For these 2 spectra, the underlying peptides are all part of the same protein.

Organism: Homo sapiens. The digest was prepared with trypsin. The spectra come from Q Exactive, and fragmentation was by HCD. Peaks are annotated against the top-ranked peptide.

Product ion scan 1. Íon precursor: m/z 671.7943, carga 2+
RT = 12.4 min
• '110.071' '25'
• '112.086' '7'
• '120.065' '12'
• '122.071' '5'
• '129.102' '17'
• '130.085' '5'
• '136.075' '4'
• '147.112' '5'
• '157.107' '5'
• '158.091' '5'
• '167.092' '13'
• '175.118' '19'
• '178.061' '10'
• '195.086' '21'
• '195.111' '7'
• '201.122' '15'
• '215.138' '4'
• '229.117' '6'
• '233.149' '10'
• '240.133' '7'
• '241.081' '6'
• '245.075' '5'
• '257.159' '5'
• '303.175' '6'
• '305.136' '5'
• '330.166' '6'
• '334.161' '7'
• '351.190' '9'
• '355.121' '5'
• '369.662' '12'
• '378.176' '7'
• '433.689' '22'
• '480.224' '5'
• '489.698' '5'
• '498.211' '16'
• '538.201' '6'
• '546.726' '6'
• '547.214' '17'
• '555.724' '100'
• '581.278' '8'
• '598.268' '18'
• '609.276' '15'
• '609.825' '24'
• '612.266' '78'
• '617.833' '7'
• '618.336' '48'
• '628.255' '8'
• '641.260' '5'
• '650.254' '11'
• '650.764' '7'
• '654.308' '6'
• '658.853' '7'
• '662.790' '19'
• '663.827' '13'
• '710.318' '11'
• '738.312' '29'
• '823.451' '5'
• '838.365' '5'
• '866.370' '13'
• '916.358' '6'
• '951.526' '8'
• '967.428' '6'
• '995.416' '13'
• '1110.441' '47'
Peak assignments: 120.065 y1, 233.149 y2, 195.086 b2, 351.190 b3, 480.224 b4, 609.276 b5, 305.136 b5(2+), 738.312 b6, 369.662 b6(2+), 866.370 b7, 433.689 b7(2+), 995.416 b8, 498.211 b8(2+), 1110.441 b9, 555.724 b9(2+), 612.266 b10(2+), 215.138 y2-H2O, 330.166 y3-H2O, 334.161 b3-NH3, 489.698 b8-NH3(2+), 546.726 b9-H2O(2+), 547.214 b9-NH3(2+), 167.092 a2, 581.278 a5, 710.318 a6, 662.790 p-H2O(2+), 201.122 internal DL-CO, 229.117 internal DL, 245.075 internal ED, 110.071 imm(H), 112.086 imm(R-NH3)
Possible sequences:
1) GHREEEQEDLT [0.99]

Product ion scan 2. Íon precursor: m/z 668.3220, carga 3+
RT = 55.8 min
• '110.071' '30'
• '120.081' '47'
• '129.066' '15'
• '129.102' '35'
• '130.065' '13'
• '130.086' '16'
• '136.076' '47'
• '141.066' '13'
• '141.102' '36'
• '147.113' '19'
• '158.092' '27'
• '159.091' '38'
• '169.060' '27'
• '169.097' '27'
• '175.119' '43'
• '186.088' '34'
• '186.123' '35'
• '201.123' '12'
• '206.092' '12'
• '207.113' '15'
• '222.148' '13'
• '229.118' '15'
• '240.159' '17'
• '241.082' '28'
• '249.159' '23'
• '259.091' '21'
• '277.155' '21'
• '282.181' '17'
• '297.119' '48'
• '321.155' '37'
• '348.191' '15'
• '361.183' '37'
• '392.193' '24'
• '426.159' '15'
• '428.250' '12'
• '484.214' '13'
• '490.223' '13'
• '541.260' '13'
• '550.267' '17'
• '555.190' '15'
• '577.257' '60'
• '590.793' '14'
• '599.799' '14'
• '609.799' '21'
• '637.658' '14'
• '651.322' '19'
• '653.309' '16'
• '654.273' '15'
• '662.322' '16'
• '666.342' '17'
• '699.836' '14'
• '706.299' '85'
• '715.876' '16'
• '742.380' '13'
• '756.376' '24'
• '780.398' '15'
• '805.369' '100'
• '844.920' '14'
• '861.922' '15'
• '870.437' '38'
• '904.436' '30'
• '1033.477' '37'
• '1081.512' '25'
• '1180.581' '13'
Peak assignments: 175.119 y1, 361.183 y3, 490.223 y4, 577.257 y5, 706.299 y6, 805.369 y7, 904.436 y8, 1033.477 y9, 609.799 y10(2+), 666.342 y11(2+), 715.876 y12(2+), 780.398 y13(2+), 844.920 y14(2+), 550.267 b9(2+), 599.799 b10(2+), 158.092 y1-NH3, 169.060 b2-H2O, 297.119 b3-H2O, 426.159 b4-H2O, 654.273 b6-H2O, 1081.512 b9-H2O, 541.260 b9-H2O(2+), 1180.581 b10-H2O, 590.793 b10-H2O(2+), 662.322 p-H2O(3+), 186.088 internal GQ, 201.123 internal EV-CO, 229.118 internal EV, 241.082 internal EE-H2O, 259.091 internal EE, 428.250 internal LK(cam)E
Possible sequences:
1) EGQEEVLK(cam)EVVESEGER [0.90]

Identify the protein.
SWI/SNF complex subunit SMARCC2 (SMARCC2, Q8TAQ2).

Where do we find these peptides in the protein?
GHREEEQEDLT (330-340), EGQEEVLKEVVESEGER (829-845).

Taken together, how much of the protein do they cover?
28 of the 1214 residues, or 2%.